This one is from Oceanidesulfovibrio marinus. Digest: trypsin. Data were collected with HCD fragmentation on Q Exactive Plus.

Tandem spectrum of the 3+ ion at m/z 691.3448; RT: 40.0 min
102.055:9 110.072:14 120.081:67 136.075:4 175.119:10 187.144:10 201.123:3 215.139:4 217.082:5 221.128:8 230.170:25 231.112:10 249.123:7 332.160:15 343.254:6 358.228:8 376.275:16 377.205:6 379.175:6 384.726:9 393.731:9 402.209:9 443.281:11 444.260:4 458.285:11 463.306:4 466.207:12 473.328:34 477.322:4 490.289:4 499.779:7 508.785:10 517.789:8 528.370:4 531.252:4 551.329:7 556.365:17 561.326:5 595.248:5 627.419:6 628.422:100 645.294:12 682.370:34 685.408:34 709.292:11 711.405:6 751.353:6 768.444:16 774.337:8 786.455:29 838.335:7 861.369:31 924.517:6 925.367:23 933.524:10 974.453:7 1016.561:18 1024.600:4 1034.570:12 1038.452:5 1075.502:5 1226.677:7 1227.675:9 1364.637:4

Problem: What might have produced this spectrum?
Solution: [+229.1629]-VNIETFTISENESGM[+15.9949]R
Posterior probability: 0.99

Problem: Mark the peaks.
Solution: 175.119 (y1), 379.175 (y3), 466.207 (y4), 595.248 (y5), 709.292 (y6), 838.335 (y7), 925.367 (y8), 1038.452 (y9), 443.281 (b2), 556.365 (b3), 685.408 (b4), 786.455 (b5), 933.524 (b6), 1034.570 (b7), 402.209 (y4-CH4SO), 531.252 (y5-CH4SO), 645.294 (y6-CH4SO), 774.337 (y7-CH4SO), 861.369 (y8-CH4SO), 974.453 (y9-CH4SO), 1075.502 (y10-CH4SO), 768.444 (b5-H2O), 1016.561 (b7-H2O), 528.370 (a3), 102.055 (imm. E), 120.081 (imm. F), 230.170 (intact tag)

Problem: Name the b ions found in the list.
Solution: b2, b3, b4, b5, b6 and b7.

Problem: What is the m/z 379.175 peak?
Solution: m/z 379.175: y3, the last 3 residues (GMR), charge 1+.

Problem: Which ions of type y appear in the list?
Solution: y1, y3, y4, y5, y6, y7, y8 and y9.